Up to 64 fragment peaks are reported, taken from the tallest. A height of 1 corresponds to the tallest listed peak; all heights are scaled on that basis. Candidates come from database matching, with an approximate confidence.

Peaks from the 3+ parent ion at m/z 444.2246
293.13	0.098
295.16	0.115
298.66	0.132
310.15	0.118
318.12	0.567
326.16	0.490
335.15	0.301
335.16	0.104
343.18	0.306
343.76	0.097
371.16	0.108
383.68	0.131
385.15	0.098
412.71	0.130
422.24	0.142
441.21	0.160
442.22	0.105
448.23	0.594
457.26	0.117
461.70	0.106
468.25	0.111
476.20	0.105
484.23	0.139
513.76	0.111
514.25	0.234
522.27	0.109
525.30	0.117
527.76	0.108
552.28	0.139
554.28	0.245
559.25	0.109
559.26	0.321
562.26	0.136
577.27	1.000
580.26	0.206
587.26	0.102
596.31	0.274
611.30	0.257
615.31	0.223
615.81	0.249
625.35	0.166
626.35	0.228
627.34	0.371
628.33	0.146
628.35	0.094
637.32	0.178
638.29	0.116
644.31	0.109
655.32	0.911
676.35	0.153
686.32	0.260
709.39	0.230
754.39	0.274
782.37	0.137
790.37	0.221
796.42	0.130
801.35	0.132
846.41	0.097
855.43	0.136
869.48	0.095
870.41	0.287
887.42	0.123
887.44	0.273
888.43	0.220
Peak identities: y2 at 335.15, y3 at 448.23, y4 at 577.27, y5 at 676.35, y6 at 790.37, y7 at 887.44, y8^2+ at 522.27, y9^2+ at 615.31, b5 at 655.32, b6 at 754.39, b7^2+ at 442.22, y2-17 at 318.12, y4-18 at 559.26, y7-17 at 870.41, y8-17^2+ at 513.76, b5-18 at 637.32, b5-17 at 638.29, internal-WR at 343.18, internal-WRPN at 554.28, y9^2+ iso1 at 615.81
Top candidate: TWRPNVELC[+57.0215]R, 99%
PTMs: carbamidomethylation on C9
Bond coverage: 8 of 9
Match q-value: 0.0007
Observed mass: 1329.652 Da

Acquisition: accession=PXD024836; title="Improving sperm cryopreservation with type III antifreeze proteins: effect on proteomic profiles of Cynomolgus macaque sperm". Washed sperm were sonicated in lysis buffer, and protein was quantified by BCA and digested with trypsin. Peptides were separated on a 25 cm C18 column with a nanoElute UHPLC and analysed label-free on a timsTOF Pro in PASEF mode. Recorded for this sample: organism: Macaca fascicularis; material: sperm. The digesting enzyme was trypsin. The data come from timsTOF Pro.